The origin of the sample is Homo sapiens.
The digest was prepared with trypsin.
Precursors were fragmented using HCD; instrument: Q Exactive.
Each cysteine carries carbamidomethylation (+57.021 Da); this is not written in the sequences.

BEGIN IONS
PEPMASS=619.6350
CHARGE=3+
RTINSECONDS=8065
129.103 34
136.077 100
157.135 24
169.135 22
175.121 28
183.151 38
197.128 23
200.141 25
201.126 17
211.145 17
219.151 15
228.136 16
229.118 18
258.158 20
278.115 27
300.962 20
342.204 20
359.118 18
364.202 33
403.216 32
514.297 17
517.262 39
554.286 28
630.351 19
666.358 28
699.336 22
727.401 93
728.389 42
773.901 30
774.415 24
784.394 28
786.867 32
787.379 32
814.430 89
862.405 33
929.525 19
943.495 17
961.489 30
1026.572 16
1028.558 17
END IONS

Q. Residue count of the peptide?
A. It contains 15 residues.

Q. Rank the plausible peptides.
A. ENDIYNFFSPLNPMR
Conf.: confident

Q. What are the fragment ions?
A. 136.077 is imm(Y) | 727.401 is y6 | 814.430 is y7 | 517.262 is y4 | 183.151 is internal PL-CO | 364.202 is y6++ | 403.216 is y3 | 961.489 is y8 | 175.121 is y1 | 278.115 is internal YN | 200.141 is internal LN-CO | 630.351 is y5 | 359.118 is b3 | 943.495 is y8-H2O | 211.145 is internal PL | 228.136 is internal LN

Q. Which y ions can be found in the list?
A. y1, y3, y4, y5, y6, y7 and y8.

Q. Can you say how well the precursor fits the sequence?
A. The m/z calculates to 619.6260, so the error is +14.4 ppm.

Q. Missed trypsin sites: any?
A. Zero missed sites.